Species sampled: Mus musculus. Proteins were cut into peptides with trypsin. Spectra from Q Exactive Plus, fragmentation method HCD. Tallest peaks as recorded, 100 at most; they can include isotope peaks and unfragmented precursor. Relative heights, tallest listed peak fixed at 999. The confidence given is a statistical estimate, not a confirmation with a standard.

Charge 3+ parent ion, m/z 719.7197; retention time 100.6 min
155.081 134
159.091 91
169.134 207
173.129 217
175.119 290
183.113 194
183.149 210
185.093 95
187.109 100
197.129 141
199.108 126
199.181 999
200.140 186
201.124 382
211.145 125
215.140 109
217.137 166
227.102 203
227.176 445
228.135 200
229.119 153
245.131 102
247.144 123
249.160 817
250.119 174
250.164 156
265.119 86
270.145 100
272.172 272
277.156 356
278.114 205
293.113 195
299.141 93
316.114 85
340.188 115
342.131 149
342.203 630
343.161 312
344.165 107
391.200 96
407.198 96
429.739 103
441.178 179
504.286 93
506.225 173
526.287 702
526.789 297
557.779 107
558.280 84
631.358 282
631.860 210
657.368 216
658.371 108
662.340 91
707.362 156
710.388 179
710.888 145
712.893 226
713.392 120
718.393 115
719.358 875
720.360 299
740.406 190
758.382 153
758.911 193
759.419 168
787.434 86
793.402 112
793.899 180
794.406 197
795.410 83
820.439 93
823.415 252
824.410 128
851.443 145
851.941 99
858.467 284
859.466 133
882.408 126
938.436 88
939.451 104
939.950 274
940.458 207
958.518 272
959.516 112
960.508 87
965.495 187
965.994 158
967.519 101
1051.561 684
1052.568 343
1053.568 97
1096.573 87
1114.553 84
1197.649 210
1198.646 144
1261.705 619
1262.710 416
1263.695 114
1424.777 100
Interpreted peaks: 175.119 [y1] | 199.181 [a2] | 227.176 [b2] | 340.188 [int IPE] | 342.203 [b3] | 343.161 [int DIN] | 344.165 [int DIN isotope] | 391.200 [int INY] | 441.178 [int NYY] | 504.286 [y4] | 506.225 [int DINY] | 526.287 [y9++] | 526.789 [y9++ isotope] | 631.358 [y11++] | 631.860 [y11++ isotope] | 712.893 [y12++] | 713.392 [y12++ isotope] | 851.443 [y14++] | 851.941 [y14++ isotope] | 965.495 [y16++] | 965.994 [y16++ isotope] | 1051.561 [y9] | 1052.568 [y9 isotope] | 1053.568 [y9 2nd isotope] | 1261.705 [y11] | 1262.710 [y11 isotope] | 1424.777 [y12]
Top hit: IIDINYYPIPEAHLSNKR via the M+1 peak
Confidence: 0.85
Chemical formula: C99H154N26O28; Theoretical neutral mass: 2155.1426 Da; Explained intensity: 39%; Order not shown by the fragments: N5-Y6, P8-I9, P10-L14, S15-K17